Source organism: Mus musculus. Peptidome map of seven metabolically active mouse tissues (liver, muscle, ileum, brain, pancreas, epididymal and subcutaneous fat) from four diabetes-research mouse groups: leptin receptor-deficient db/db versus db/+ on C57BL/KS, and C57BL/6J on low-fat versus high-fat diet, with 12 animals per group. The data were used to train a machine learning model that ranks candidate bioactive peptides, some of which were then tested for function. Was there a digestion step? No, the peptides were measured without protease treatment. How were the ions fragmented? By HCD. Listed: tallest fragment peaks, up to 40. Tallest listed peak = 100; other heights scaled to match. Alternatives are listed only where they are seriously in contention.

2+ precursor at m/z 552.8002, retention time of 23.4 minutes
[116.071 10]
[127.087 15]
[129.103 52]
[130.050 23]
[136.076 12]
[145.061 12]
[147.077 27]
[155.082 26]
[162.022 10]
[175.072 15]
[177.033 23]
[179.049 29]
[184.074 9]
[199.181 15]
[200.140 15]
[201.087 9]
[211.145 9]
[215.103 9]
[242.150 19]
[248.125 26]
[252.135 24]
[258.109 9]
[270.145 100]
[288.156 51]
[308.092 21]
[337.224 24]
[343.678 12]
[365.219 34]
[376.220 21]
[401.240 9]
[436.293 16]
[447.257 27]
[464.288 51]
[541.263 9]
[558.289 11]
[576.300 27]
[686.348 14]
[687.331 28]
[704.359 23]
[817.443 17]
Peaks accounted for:
mz,ion
147.077,y1 +Q
248.125,y2 +T
376.220,y3 +K
447.257,y4 +A
576.300,y5 +E
704.359,y6 +Q
817.443,y7 +L
175.072,b2 +SS
288.156,b3 +L
401.240,b4 +L
130.050,y1-NH3
558.289,y5-H2O
686.348,y6-H2O
687.331,y6-NH3
343.678,y6-H2O++
270.145,b3-H2O
200.140,AK internal
201.087,EA internal
242.150,LQ internal
258.109,QE internal
Candidate: SSLLQEAKTQ
P(correct): 99%
Modified residues: none
Formula: C46H81N13O18
Calculated monoisotopic mass: 1103.5823 Da
Precursor mass error: +3.3 ppm
Matched intensity: 54%
Cleavages seen: 8 of 9
Protein match: Formimidoyltransferase-cyclodeaminase (Ftcd, Q91XD4)
Protein positions: 519-528
Protein's organism: Mus musculus
Measured neutral mass: 1103.586 Da
Order taken from the database: none